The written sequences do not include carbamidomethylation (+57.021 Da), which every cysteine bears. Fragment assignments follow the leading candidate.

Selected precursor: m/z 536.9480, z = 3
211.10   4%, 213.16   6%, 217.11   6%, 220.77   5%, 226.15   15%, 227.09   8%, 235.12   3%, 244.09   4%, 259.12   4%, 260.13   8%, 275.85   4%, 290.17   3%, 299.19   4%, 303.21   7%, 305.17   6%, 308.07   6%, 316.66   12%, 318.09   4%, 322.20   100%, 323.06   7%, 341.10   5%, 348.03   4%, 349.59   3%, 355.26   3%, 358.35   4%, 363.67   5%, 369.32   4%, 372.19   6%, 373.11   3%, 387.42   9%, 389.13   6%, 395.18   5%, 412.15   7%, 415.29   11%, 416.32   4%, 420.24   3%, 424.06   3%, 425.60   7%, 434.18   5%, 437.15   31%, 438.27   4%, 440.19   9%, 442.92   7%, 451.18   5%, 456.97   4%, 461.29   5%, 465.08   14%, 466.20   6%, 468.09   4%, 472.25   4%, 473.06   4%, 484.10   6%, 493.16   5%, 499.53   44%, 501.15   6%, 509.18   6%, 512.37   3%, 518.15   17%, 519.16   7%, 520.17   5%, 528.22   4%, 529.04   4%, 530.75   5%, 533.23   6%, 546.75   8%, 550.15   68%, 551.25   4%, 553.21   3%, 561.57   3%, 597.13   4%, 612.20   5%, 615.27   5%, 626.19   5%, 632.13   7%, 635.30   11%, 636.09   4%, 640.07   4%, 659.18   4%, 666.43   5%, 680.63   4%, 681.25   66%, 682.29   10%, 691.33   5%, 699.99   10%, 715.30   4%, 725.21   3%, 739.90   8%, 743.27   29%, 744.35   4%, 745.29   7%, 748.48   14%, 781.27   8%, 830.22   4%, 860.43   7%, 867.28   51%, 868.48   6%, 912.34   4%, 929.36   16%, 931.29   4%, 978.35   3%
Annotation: b3-H2O = 322.20; b6 = 681.25; y13+++ = 499.53; y13++ = 748.48; y8++ = 465.08; y11++ = 635.30; y12++ = 699.99; y4 = 440.19; y3 = 303.21; y6 = 666.43; b2 = 211.10
Rank 1: LPEFGHFDLLHGAR (almost certain, 99%)
Elemental formula: C75H109N21O19
Theoretical neutral mass: 1607.8209 Da
Mass error: +0.8 ppm
Share of listed intensity explained: 30%
Cleavages seen: 7 of 13
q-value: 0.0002
Neutral mass: 1607.822 Da
Residues the ladder does not order: F4-H6, F7-D8, G12-R14

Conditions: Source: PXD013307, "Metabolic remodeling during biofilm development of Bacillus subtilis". Sample origin: Bacillus subtilis subsp. subtilis NCIB 3610 = ATCC 6051 = DSM 10. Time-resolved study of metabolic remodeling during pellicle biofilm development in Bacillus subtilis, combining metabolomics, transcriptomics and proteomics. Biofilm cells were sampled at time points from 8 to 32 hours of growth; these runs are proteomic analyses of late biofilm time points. The proteins underwent trypsin digestion. Ion dissociation was performed by HCD. Fragments were measured at unit resolution, so match them within 0.5 m/z.